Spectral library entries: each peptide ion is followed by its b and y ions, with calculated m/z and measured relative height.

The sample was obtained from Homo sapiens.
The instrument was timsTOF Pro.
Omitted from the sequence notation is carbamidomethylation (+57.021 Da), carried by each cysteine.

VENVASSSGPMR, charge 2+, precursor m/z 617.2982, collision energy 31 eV
* 343.161 (62.2) (b3)
* 442.230 (48.2) (b4)
* 460.234 (37.8) (y4)
* 513.267 (42.1) (b5)
* 547.266 (46.9) (y5)
* 634.298 (31.7) (y6)
* 721.330 (84.8) (y7)
* 774.363 (46.9) (b8)
* 792.367 (100.0) (y8)
* 891.435 (21.3) (y9)
* 1005.478 (58.5) (y10)
* 1134.521 (41.5) (y11)

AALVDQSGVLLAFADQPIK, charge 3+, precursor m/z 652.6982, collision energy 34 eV
* 256.166 (46.5) (b3)
* 357.250 (40.0) (y3)
* 470.261 (68.1) (b5)
* 600.335 (53.0) (y5)
* 671.372 (100.0) (y6)
* 685.352 (14.1) (b7)
* 742.373 (43.8) (b8)
* 818.441 (70.8) (y7)
* 841.441 (24.9) (b9)
* 889.478 (37.3) (y8)
* 1002.562 (54.1) (y9)
* 1115.646 (44.3) (y10)

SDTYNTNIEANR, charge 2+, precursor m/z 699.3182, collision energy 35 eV
* 360.199 (96.2) (y3)
* 467.177 (80.9) (b4)
* 489.242 (87.0) (y4)
* 581.220 (59.5) (b5)
* 602.326 (96.9) (y5)
* 682.268 (35.1) (b6)
* 716.369 (58.0) (y6)
* 817.416 (100.0) (y7)
* 931.459 (43.5) (y8)
* 1195.570 (43.5) (y10)

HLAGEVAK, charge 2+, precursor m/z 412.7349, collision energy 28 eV
* 317.218 (79.2) (y3)
* 322.187 (95.8) (b3)
* 503.282 (71.9) (y5)
* 508.251 (100.0) (b5)
* 574.320 (87.5) (y6)
* 607.320 (76.0) (b6)
* 678.357 (57.3) (b7)
* 687.404 (70.8) (y7)

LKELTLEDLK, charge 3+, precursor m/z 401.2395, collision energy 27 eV
* 242.186 (100.0) (b2)
* 260.197 (35.6) (y2)
* 371.229 (23.0) (b3)
* 375.224 (51.3) (y3)
* 484.313 (53.9) (b4)
* 504.266 (48.7) (y4)
* 585.361 (44.0) (b5)
* 617.350 (37.7) (y5)
* 718.398 (5.8) (y6)

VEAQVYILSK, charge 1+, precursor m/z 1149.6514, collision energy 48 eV
* 428.214 (72.7) (b4)
* 623.376 (100.0) (y5)
* 690.346 (60.0) (b6)
* 916.514 (54.7) (b8)
* 921.540 (60.0) (y8)

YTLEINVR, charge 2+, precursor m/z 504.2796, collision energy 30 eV
* 274.187 (54.2) (y2)
* 388.230 (99.5) (y3)
* 501.314 (100.0) (y4)
* 630.357 (65.4) (y5)
* 743.441 (82.1) (y6)
* 844.489 (36.9) (y7)

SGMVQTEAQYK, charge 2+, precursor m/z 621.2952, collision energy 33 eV
* 276.101 (34.0) (b3)
* 375.170 (27.8) (b4)
* 438.235 (42.0) (y3)
* 503.228 (40.7) (b5)
* 509.272 (100.0) (y4)
* 638.314 (57.4) (y5)
* 739.362 (75.3) (y6)
* 867.421 (64.8) (y7)
* 966.489 (25.9) (y8)

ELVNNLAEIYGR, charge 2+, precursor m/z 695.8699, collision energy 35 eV
* 508.288 (81.7) (y4)
* 637.330 (100.0) (y5)
* 708.367 (62.7) (y6)
* 821.452 (73.0) (y7)
* 935.495 (32.5) (y8)
* 1049.537 (34.9) (y9)
* 1148.606 (41.3) (y10)

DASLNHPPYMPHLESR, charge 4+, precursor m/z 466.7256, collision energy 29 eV
* 262.151 (34.3) (y2)
* 321.172 (44.2) (y5++)
* 369.698 (8.8) (y6++)
* 391.194 (23.3) (y3)
* 504.278 (40.6) (y4)
* 565.277 (47.3) (y9++)
* 613.803 (44.2) (y10++)
* 641.337 (35.3) (y5)
* 738.389 (100.0) (y6)
* 739.354 (30.4) (y12++)
* 869.430 (17.0) (y7)
* 1032.493 (21.2) (y8)
* 1129.546 (41.3) (y9)
* 1226.599 (17.0) (y10)